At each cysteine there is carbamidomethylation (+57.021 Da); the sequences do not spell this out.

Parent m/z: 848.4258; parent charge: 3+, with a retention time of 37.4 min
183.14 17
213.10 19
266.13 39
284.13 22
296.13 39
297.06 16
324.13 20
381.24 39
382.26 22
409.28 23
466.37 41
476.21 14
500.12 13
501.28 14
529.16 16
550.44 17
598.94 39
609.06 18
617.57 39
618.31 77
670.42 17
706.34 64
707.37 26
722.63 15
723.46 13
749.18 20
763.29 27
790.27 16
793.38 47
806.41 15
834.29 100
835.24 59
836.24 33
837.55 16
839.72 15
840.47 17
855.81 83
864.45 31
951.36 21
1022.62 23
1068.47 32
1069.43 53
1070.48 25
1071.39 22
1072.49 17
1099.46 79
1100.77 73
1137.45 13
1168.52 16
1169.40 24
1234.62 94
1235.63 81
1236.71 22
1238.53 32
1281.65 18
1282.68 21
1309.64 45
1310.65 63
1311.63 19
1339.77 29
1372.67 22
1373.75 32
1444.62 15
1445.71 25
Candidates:
1) RDFTNEAPPAPLPDASASPLSPHR [0.99]
Modifications: none
Intensity explained: 52%
Backbone bonds with an ion: 13 of 23
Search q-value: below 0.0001
Observed mass: 2542.256 Da
Residues the ladder does not order: R1-E6, P9-A10, P19-S21, P22-R24
Annotation: y3 = 409.28; b8++ = 466.37; b10++ = 550.44; b11++ = 598.94; y12++ = 618.31; y6 = 706.34; y6 13C = 707.37; b6 = 763.29; y7 = 793.38; b7 = 834.29; b7 13C = 835.24; b16++ = 840.47; y17++ = 855.81; y8 = 864.45; y9 = 951.36; y10 = 1022.62; b21++ = 1068.47; b10 = 1099.46; y11 = 1137.45; a11 = 1168.52; y12 = 1234.62; y12 13C = 1235.63; b12 = 1309.64; y14 = 1444.62

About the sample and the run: The study covers Homo sapiens and Human coronavirus OC43. Experimental condition: strain: HEK293; material: cells. Cleavage enzyme: trypsin. These are HCD spectra acquired on Orbitrap Fusion Lumos. Fragment tolerance: 0.5 m/z.